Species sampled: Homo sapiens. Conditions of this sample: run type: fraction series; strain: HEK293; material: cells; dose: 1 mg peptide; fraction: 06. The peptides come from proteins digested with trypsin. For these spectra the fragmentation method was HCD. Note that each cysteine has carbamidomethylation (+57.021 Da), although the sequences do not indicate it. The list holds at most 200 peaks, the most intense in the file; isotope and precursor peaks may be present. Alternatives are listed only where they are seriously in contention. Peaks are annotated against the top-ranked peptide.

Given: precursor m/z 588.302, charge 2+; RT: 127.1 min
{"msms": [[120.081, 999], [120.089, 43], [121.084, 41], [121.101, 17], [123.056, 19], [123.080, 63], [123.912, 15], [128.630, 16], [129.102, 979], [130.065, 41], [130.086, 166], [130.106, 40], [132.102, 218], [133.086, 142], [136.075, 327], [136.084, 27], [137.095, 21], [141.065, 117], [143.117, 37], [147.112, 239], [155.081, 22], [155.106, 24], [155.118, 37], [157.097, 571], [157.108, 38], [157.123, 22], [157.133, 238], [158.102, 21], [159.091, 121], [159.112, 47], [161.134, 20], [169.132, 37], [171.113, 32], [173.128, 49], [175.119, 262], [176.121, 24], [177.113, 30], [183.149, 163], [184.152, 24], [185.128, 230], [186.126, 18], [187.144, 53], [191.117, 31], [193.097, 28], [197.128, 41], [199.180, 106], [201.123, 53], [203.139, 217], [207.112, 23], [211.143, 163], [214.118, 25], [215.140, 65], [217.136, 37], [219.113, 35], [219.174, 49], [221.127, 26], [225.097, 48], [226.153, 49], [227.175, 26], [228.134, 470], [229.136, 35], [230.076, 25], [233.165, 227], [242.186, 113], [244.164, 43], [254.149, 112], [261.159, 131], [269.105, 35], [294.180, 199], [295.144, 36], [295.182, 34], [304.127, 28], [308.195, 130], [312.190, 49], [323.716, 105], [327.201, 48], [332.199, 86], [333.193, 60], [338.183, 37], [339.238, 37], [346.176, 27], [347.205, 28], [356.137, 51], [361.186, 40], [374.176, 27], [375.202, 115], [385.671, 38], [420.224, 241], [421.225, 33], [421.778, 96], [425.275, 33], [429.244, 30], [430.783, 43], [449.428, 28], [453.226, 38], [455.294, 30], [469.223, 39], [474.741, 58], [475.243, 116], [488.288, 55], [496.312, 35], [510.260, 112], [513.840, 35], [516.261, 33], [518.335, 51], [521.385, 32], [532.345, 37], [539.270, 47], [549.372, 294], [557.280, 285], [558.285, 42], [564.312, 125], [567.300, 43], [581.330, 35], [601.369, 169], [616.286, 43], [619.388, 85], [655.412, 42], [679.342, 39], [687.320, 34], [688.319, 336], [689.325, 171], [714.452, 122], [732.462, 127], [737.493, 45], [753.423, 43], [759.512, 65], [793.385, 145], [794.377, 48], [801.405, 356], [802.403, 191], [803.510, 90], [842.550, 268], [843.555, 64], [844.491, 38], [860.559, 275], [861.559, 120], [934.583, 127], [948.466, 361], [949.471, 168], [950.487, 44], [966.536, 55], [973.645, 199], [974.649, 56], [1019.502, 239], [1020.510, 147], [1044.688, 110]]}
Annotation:
147.112: y1 +K
333.193: y2 +W
420.224: y3 +S
557.280: y4 +H
688.319: y5 +M
801.405: y6 +L
948.466: y7 +F
474.741: y7++
1019.502: y8 +A
510.260: y8++
157.097: b1 +[+43.0058]-L
228.134: b2 +A
375.202: b3 +F
488.288: b4 +L
130.086: y1-NH3
539.270: y4-H2O
129.102: a1
347.205: a3
191.117: int. AF-CO
219.113: int. AF
225.097: int. HS
233.165: int. FL-CO
261.159: int. FL
269.105: int. MH
356.137: int. MHS
469.223: int. LMHS
120.081: F immonium
159.091: W immonium
121.084: F immonium isotope
130.106: a1 isotope
229.136: b2 isotope
421.225: y3 isotope
558.285: y4 isotope
689.325: y5 isotope
802.403: y6 isotope
949.471: y7 isotope
1020.510: y8 isotope
Candidate: [+43.0058]-LAFLMHSWK (confidence 99%)
Chemical formula: C56H82N14O12S
Calculated monoisotopic mass: 1174.5957 Da
Bonds covered: 8 of 8
Protein match: Cysteine--tRNA ligase, cytoplasmic (CARS1, P49589)
Location: 431-439